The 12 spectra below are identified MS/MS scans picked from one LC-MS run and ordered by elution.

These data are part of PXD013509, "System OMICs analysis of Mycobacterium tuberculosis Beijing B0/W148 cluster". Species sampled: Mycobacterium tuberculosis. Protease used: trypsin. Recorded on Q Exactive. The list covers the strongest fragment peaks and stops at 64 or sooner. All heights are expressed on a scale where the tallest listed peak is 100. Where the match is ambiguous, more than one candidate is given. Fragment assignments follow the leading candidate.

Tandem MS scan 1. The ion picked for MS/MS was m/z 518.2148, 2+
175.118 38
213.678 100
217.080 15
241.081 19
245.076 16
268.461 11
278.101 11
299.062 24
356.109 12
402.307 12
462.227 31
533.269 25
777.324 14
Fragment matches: 175.12 (y1) | 462.23 (y4) | 533.27 (y5) | 777.32 (y7) | 241.08 (b2-H2O) | 356.11 (b3-H2O) | 245.08 (internal ED)
Potential peptides:
* EEDEASAER (confidence 99%)
Precursor neutral mass: 1034.415 Da

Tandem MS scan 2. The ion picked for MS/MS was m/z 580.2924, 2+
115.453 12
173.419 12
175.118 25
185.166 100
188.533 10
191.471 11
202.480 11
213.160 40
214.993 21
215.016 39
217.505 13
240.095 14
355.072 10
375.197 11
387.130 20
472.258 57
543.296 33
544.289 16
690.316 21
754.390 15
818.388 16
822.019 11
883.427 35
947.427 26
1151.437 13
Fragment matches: 175.12 (y1) | 375.20 (y3) | 472.26 (y4) | 543.30 (y5) | 690.32 (y6) | 818.39 (y7) | 947.43 (y8) | 213.16 (b2) | 754.39 (y7-CH4SO) | 883.43 (y8-CH4SO) | 185.17 (a2)
Potential peptides:
* IVEQM(ox)APAER (confidence 99%)
Precursor neutral mass: 1158.570 Da

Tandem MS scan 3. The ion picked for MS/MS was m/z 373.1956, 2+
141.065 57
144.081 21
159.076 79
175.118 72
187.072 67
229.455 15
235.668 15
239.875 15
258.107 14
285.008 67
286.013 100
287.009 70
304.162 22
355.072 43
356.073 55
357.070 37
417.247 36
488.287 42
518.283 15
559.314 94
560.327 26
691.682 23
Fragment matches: 175.12 (y1) | 304.16 (y2) | 417.25 (y3) | 488.29 (y4) | 559.31 (y5) | 187.07 (b2) | 258.11 (b3) | 159.08 (a2)
Potential peptides:
* GEAALER (confidence 99%)
Precursor neutral mass: 744.377 Da

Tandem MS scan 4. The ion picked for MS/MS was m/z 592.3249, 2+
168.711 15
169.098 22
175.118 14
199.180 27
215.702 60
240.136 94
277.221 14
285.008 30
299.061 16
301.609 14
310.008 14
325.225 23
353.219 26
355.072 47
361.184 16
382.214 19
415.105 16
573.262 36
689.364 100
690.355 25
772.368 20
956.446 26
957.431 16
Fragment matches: 175.12 (y1) | 689.36 (y7) | 240.14 (b3) | 382.21 (b5) | 353.22 (internal PAAI)
Potential peptides:
* AAPAAIPSGTTAR (confidence 90%)
Precursor neutral mass: 1182.635 Da

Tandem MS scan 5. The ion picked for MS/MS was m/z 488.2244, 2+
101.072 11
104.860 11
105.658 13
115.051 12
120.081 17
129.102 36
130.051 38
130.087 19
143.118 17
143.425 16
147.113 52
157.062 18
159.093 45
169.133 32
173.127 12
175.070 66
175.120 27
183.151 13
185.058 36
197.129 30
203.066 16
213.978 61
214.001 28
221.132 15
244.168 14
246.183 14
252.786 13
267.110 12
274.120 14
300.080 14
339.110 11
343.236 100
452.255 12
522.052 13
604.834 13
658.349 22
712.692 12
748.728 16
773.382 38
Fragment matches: 147.11 (y1) | 246.18 (y2) | 343.24 (y3) | 658.35 (y5) | 773.38 (y6) | 203.07 (b2) | 129.10 (y1-H2O) | 130.09 (y1-NH3) | 185.06 (b2-H2O) | 300.08 (b3-H2O) | 175.07 (a2) | 169.13 (internal PV-CO) | 197.13 (internal PV) | 159.09 (Imm-W)
Potential peptides:
* DSDWEPVK (confidence 99%)
Precursor neutral mass: 974.434 Da

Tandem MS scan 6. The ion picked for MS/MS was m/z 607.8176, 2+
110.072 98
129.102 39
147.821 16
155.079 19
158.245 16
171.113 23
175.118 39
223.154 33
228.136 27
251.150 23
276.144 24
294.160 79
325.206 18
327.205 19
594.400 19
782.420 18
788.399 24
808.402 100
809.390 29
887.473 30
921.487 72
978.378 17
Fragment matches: 175.12 (y1) | 808.40 (y8) | 921.49 (y9) | 294.16 (b3) | 276.14 (b3-H2O) | 129.10 (a2) | 171.11 (internal LG) | 223.15 (internal HL-CO) | 251.15 (internal HL) | 110.07 (Imm-H)
Potential peptides:
* GVHLGFGAATER (confidence 90%)
Precursor neutral mass: 1213.621 Da

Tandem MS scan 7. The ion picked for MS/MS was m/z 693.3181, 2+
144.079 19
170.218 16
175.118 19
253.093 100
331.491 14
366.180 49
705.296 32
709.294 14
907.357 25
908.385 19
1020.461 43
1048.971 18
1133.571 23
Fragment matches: 175.12 (y1) | 705.30 (y6) | 1020.46 (y9) | 253.09 (b2) | 366.18 (b3)
Potential peptides:
* DHLLAMPEC(cam)SGR (confidence 90%)
Precursor neutral mass: 1384.622 Da

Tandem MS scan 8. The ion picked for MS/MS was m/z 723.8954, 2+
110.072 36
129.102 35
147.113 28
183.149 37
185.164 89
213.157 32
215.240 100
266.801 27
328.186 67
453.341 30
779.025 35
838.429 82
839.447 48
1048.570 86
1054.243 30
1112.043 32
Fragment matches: 838.43 (y7) | 1048.57 (y9) | 213.16 (b2) | 328.19 (b3) | 185.16 (a2) | 110.07 (Imm-H)
Potential peptides:
* LVDAPLPAWTHAR (confidence 90%)
Precursor neutral mass: 1445.776 Da

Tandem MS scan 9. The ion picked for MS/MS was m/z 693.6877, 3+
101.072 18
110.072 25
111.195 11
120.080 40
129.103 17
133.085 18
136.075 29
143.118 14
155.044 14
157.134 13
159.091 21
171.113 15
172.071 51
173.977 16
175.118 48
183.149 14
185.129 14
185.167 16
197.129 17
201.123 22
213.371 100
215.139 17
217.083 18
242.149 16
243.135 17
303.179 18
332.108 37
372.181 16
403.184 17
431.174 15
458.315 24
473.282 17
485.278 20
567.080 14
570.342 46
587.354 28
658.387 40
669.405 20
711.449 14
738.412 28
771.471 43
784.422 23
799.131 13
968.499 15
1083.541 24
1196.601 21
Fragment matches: 175.12 (y1) | 303.18 (y3) | 473.28 (y5) | 738.41 (y7) | 968.50 (y9) | 1196.60 (y11) | 172.07 (b2) | 155.04 (b2-NH3) | 242.15 (internal GAL) | 101.07 (Imm-Q) | 110.07 (Imm-H)
Potential peptides:
* GNVGALEEIIDETHQAVAGR (confidence 90%)
Precursor neutral mass: 2078.041 Da

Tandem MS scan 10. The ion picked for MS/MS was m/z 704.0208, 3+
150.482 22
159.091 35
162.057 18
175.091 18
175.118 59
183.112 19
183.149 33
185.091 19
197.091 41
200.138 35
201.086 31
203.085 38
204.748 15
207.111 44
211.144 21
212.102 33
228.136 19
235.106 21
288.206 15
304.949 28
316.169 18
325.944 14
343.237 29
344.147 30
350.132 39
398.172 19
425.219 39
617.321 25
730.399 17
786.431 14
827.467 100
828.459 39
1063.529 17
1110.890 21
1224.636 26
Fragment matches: 175.12 (y1) | 288.21 (y2) | 617.32 (y5) | 730.40 (y6) | 827.47 (y7) | 1224.64 (y11) | 203.09 (b2) | 316.17 (b3) | 175.09 (a2) | 228.14 (internal GAV)
Potential peptides:
* AMILDGAVDPNADPIEAELR (confidence 90%)
Precursor neutral mass: 2109.041 Da

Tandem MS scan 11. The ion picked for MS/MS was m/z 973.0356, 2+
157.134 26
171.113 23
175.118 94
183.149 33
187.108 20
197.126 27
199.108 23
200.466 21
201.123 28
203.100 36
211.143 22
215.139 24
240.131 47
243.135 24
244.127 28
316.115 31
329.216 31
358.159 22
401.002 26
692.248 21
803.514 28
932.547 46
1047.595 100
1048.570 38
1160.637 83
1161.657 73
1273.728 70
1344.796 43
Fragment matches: 175.12 (y1) | 803.51 (y7) | 932.55 (y8) | 1047.60 (y9) | 1273.73 (y11) | 1344.80 (y12) | 201.12 (b2) | 240.13 (b3-H2O) | 215.14 (internal EI-CO) | 243.14 (internal EI) | 244.13 (internal SGV) | 316.12 (internal DEA) | 358.16 (internal IDE)
Potential peptides:
* LSGVDEALIDEIFGVLVR (confidence 90%)
Precursor neutral mass: 1944.057 Da

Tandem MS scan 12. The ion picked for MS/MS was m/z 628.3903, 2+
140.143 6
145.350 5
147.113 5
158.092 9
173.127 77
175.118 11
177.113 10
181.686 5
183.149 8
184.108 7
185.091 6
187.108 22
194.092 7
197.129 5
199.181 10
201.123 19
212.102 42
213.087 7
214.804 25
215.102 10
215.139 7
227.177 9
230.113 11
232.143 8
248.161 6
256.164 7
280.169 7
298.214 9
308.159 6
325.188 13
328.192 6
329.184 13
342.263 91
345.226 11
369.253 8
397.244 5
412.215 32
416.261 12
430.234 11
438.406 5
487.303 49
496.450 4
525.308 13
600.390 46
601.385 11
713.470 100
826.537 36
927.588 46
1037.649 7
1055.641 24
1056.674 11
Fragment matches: 175.12 (y1) | 232.14 (y2) | 345.23 (y3) | 416.26 (y4) | 487.30 (y5) | 600.39 (y6) | 713.47 (y7) | 826.54 (y8) | 927.59 (y9) | 1055.64 (y10) | 201.12 (b2) | 329.18 (b3) | 430.23 (b4) | 158.09 (y1-NH3) | 328.19 (y3-NH3) | 1037.65 (y10-H2O) | 412.22 (b4-H2O) | 525.31 (b5-H2O) | 173.13 (a2) | 197.13 (internal TI-H2O) | 199.18 (internal IL-CO) | 212.10 (internal QT-H2O) | 215.14 (internal TI) | 227.18 (internal IL) | 230.11 (internal QT) | 298.21 (internal LLA) | 369.25 (internal LLAA)
Potential peptides:
* SIQTILLAALGR (confidence 99%)
Precursor neutral mass: 1254.766 Da